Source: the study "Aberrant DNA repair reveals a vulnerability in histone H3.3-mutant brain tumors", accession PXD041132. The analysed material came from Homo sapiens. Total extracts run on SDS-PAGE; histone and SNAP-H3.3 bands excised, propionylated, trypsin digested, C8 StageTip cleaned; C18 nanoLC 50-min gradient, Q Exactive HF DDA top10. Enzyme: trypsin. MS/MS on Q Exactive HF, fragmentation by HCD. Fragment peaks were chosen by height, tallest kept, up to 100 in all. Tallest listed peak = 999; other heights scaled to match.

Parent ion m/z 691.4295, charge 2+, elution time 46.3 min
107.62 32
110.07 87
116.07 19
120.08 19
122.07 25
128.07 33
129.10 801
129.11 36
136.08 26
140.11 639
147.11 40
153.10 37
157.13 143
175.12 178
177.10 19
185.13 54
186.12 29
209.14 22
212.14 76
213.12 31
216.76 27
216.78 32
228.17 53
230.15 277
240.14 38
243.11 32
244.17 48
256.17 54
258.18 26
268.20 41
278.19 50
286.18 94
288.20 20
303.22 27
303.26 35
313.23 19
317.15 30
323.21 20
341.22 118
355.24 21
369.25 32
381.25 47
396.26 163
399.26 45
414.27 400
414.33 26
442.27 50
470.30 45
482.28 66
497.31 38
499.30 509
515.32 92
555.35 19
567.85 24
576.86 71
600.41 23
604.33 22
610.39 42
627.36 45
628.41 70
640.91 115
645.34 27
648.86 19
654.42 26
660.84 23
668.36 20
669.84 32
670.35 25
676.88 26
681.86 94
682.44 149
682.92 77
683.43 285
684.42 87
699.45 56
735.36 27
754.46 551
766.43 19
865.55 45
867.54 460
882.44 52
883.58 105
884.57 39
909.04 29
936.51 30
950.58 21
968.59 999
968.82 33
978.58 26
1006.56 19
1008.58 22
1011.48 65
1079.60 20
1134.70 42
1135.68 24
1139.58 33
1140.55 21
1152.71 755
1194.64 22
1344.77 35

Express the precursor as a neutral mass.
1380.844 Da, which is the difference m/z − 1.00728 multiplied by 2.

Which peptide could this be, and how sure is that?
  TKK[Propionyl]TLAK[Propionyl]PNIR, 90%

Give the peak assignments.
175.12 -> y1 +R, 288.20 -> y2 +I, 499.30 -> y4 +PN, 754.46 -> y6 +AK[Propionyl], 867.54 -> y7 +L, 968.59 -> y8 +T, 1152.71 -> y9 +K[Propionyl], 576.86 -> y9^2, 640.91 -> y10^2 +K, 230.15 -> b2 +TK, 414.27 -> b3 +K[Propionyl], 515.32 -> b4 +T, 628.41 -> b5 +L, 699.45 -> b6 +A, 482.28 -> y4-NH3, 950.58 -> y8-H2O, 1134.70 -> y9-H2O, 1135.68 -> y9-NH3, 567.85 -> y9-H2O^2, 212.14 -> b2-H2O, 213.12 -> b2-NH3, 396.26 -> b3-H2O, 497.31 -> b4-H2O, 610.39 -> b5-H2O, 341.22 -> b6-H2O^2, 865.55 -> b7-H2O, 600.41 -> a5, 682.92 -> parent-NH3^2, 157.13 -> int. LA-CO, 185.13 -> int. LA, 228.17 -> int. AK[Propionyl]-CO, 256.17 -> int. AK[Propionyl], 258.18 -> int. K[Propionyl]T-CO, 286.18 -> int. K[Propionyl]T, 313.23 -> int. KK[Propionyl], 369.25 -> int. LAK[Propionyl], 381.25 -> int. K[Propionyl]TL-H2O, 399.26 -> int. K[Propionyl]TL, 470.30 -> int. K[Propionyl]TLA, 129.11 -> imm R

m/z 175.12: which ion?
m/z 175.12 is assigned as y1, that is, the last residue (R), charge 1+.